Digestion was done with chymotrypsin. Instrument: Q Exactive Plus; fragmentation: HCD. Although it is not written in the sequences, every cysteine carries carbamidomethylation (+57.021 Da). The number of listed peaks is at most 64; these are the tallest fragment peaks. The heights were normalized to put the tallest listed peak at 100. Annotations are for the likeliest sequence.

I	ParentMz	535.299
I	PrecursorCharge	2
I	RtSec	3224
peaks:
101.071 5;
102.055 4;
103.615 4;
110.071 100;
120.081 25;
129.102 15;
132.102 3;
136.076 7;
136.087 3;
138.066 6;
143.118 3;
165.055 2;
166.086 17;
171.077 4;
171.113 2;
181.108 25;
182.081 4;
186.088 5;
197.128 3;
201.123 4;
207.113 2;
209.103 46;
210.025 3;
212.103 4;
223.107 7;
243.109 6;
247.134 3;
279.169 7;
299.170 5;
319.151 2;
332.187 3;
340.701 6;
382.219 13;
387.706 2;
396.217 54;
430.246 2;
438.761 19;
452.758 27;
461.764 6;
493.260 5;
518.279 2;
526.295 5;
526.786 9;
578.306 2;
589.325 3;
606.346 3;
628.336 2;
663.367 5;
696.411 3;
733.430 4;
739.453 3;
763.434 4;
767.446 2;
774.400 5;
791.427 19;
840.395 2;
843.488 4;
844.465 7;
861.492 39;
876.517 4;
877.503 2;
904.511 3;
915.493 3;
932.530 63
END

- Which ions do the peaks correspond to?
  Q immonium (101.071); H immonium (110.071); F immonium (120.081); internal IG-CO (143.118); y1 (166.086); internal IG (171.113); a2 (181.108); internal GQ (186.088); b2 (209.103); b4++ (247.134); y2 (279.169); internal IGQ (299.170); b3-H2O (319.151); b6++ (332.187); b7-NH3++ (387.706); b7++ (396.217); b8++ (452.758); b4 (493.260); p-H2O++ (526.295); p-NH3++ (526.786); b5-NH3 (589.325); b5 (606.346); b6 (663.367); y6 (733.430); a7 (763.434); b7-NH3 (774.400); b7 (791.427); y7-NH3 (844.465); y7 (861.492); a8 (876.517); b8 (904.511); y8 (932.530)

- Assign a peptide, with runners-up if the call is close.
  HAQRIGQLF, probability 0.99

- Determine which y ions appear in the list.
  y1, y2, y6, y7 and y8.

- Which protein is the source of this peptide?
  Protein bassoon (BSN, Q9UPA5), residues 1997 to 2005.

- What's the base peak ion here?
  The peak at m/z 110.071 comes from H immonium, that is, the immonium ion of histidine.